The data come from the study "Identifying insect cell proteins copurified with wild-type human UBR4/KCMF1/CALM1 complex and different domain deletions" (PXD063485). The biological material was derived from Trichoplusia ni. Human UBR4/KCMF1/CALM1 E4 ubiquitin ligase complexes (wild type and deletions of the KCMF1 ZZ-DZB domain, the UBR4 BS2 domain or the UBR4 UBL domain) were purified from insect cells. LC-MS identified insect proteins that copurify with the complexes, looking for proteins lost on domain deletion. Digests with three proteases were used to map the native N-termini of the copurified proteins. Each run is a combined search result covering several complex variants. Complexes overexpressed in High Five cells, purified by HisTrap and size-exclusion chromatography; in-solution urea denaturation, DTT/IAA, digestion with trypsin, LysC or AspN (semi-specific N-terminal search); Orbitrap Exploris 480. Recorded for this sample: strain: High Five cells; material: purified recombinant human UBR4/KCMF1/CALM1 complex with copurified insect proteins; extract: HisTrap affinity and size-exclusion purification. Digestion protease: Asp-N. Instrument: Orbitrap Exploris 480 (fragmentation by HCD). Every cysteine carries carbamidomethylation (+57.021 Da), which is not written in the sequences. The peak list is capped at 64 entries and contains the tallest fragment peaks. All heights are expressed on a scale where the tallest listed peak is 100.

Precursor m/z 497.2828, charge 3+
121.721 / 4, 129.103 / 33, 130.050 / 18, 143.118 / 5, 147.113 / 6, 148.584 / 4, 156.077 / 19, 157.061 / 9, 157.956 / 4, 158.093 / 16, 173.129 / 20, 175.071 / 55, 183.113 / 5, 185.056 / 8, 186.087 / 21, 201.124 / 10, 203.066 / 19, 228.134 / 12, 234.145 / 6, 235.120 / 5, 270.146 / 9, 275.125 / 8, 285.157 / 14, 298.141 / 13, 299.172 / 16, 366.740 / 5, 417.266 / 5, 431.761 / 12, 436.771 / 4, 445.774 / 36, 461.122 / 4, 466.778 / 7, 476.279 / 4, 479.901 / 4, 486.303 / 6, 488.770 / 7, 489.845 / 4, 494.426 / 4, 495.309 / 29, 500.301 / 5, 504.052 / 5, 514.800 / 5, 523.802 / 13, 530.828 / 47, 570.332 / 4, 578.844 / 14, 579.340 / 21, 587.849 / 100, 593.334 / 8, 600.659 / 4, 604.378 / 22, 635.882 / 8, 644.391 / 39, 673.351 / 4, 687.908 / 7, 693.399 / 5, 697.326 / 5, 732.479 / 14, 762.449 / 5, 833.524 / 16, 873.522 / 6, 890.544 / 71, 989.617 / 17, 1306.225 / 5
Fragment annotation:
y1 147.113
y2 234.145
y5 604.378
y6 732.479
y6++ 366.740
y7 833.524
y7++ 417.266
y8 890.544
y8++ 445.774
y9 989.617
y9++ 495.309
y10++ 530.828
y11++ 587.849
y12++ 644.391
y13++ 687.908
b2 203.066
y1-H2O 129.103
y4-NH3 486.303
y8-NH3 873.522
y8-H2O++ 436.771
y11-H2O++ 578.844
y11-NH3++ 579.340
y12-NH3++ 635.882
b2-H2O 185.056
b3-H2O 298.141
a2 175.071
internal NA-CO 158.093
internal SI-CO 173.129
internal SI-H2O 183.113
internal NA 186.087
internal SI 201.124
internal IN 228.134
internal NAV 285.157
internal INA 299.172
Proposed peptide: DSINAVGTKTRISK
Assignment confidence: firm
Modifications: none
Theoretical neutral mass: 1488.8260 Da
Explained intensity: 78%
Cleavages seen: 11 of 13
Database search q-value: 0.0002
Species: Trichoplusia ni
Measured neutral mass: 1488.827 Da
Residues whose order the peaks leave open: T10-I12